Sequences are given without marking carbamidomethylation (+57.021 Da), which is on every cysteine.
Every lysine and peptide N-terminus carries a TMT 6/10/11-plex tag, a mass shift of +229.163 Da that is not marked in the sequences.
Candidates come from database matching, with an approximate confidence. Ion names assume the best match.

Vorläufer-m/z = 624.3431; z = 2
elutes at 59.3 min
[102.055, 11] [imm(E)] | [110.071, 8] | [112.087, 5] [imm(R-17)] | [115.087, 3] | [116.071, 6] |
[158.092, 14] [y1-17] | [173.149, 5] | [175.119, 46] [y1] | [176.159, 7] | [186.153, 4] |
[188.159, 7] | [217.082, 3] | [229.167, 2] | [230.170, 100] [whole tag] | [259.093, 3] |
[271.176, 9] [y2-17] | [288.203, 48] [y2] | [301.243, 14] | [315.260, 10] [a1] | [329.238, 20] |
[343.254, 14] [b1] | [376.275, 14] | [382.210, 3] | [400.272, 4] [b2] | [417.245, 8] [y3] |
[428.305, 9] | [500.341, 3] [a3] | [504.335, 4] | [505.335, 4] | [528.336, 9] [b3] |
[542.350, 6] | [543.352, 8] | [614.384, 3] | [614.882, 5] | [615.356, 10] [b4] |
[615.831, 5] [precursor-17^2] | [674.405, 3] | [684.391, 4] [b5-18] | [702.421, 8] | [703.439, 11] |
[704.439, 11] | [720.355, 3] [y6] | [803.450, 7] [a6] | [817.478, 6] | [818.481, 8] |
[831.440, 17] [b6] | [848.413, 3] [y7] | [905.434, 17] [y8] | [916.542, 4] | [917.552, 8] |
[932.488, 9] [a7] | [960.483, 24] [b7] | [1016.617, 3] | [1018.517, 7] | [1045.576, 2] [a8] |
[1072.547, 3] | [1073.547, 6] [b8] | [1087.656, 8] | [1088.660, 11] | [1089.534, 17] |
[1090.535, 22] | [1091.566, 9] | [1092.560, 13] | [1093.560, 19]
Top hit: LGQSSEELR, 99%
Elemental formula: C49[13C]4H91N14[15N]O19
Calculated mass: 1246.6720 Da
Precursor mass error: -0.3 ppm
Bond coverage: 7 of 8
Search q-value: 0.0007
Termini: one end was not made by the enzyme
Stretches of unproven order: S5-E6

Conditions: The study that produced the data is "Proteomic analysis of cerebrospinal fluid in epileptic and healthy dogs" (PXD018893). Sample: Canis lupus familiaris. Recorded for this sample: material: cerebrospinal fluid. The proteins had been digested by trypsin. The peptides were measured on Q Exactive Plus.